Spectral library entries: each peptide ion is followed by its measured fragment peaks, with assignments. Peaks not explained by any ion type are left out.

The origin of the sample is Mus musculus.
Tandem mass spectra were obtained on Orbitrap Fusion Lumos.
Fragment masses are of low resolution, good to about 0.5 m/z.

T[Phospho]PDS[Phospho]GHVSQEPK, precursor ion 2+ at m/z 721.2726
129.08	41	y1-H2O
147.02	24	y1
226.16	30	y2-H2O
244.18	100	y2
296.12	45	b3-H3PO4
355.13	23	y3-H2O
476.05	42	y9-H3PO4^2
525.00	22	y9^2
533.22	17	a4 or y10-H3PO4^2
588.39	28	y5
657.31	18	b6-H3PO4
672.26	34	prec-H3PO4^2
687.45	16	y6
950.49	25	y9-H3PO4
P(correct): 98%